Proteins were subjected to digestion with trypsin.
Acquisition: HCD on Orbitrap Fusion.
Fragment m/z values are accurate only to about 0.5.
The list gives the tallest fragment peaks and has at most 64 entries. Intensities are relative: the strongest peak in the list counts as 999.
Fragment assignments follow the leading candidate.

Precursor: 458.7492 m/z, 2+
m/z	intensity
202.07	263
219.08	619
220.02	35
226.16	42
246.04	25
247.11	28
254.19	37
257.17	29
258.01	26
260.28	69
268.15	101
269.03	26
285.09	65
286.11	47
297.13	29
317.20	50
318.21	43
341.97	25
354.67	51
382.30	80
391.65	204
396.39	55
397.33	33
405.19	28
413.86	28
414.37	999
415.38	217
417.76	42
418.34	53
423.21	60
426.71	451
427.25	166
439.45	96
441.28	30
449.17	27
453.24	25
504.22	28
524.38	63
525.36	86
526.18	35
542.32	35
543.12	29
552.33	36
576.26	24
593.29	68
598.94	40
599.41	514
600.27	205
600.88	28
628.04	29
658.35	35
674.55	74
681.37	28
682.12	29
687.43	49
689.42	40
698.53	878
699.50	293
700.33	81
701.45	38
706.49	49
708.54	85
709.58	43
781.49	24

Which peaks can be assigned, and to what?
202.07 is b2-17 | 219.08 is b2 | 260.28 is y2 | 317.20 is y3 | 318.21 is b3 | 414.37 is y4 | 415.38 is y4 M+1 | 525.36 is y5-17 | 526.18 is y5-17 M+1 | 542.32 is y5 | 599.41 is y6 | 698.53 is y7 | 699.50 is y7 M+1

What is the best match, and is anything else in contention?
AM(ox)VGQPGLK
Assignment confidence: 99%

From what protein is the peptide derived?
Beta-adaptin-like protein B (BETAB-AD, Q9SUS3), residues 862 to 870; the same sequence is also encoded elsewhere (other genes: 3).